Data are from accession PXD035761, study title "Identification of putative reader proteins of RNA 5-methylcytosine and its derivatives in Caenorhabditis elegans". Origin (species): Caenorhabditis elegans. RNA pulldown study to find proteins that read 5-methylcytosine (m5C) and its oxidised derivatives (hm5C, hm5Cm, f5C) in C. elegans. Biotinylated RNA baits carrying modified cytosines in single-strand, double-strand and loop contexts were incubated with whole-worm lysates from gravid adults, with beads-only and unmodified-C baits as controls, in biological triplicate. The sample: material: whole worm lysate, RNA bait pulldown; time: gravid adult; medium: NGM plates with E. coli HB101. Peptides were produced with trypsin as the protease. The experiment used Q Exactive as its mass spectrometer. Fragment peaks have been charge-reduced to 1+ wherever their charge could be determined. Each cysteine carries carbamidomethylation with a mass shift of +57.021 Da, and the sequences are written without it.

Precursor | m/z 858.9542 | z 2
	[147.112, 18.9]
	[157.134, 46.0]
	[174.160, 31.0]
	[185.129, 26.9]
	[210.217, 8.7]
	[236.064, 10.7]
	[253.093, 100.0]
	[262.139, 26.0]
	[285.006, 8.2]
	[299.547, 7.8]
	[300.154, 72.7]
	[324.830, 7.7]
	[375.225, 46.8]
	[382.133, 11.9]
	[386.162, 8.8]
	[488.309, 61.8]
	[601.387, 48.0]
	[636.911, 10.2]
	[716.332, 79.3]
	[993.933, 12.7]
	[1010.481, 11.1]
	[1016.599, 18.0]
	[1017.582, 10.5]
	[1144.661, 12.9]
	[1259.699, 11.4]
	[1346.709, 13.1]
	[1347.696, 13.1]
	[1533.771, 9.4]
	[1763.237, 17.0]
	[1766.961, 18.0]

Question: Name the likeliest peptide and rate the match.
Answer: ALDASDQTSQVLLLDK (very high)

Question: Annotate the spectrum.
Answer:
* 147.11 = y1
* 157.13 = a2
* 185.13 = b2
* 262.14 = y2
* 300.15 = b3
* 375.23 = y3
* 488.31 = y4
* 601.39 = y5
* 1016.60 = y9
* 1144.66 = y10
* 1259.70 = y11
* 1346.71 = y12

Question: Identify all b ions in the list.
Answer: b2 and b3.